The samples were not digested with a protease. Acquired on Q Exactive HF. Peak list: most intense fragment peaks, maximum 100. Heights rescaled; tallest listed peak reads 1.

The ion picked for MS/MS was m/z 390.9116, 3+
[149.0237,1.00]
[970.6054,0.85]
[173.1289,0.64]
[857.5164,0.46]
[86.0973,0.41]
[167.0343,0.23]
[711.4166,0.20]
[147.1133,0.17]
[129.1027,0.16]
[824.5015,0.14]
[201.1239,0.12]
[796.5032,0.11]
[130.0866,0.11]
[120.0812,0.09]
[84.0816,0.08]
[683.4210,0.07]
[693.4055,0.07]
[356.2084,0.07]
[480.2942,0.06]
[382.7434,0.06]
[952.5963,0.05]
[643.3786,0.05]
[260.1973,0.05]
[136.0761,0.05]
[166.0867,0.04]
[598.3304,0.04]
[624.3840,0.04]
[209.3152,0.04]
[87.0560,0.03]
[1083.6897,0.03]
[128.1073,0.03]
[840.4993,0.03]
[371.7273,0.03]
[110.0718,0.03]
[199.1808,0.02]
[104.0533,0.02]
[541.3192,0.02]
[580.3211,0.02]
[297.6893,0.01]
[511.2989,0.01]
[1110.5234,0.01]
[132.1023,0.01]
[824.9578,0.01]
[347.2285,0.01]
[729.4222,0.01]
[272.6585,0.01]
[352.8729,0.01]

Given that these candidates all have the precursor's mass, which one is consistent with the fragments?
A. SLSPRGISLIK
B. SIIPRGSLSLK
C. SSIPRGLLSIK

SIIPRGSLSLK, listed as B.

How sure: very strong, 99%
What each peak is: 970.61 [y9], 173.13 [a2], 857.52 [y8], 86.10 [L/I immonium], 711.42 [b7], 147.11 [y1], 129.10 [y1-H2O], 824.50 [b8], 201.12 [b2], 796.50 [a8], 130.09 [y1-NH3], 84.08 [K-NH3 immonium], 683.42 [a7], 693.41 [b7-H2O], 356.21 [b7^2], 952.60 [y9-H2O], 260.20 [y2], 598.33 [int(PRGSLS)], 624.38 [b6], 1083.69 [y10], 840.50 [y8-NH3], 511.30 [int(PRGSL)], 347.23 [y3]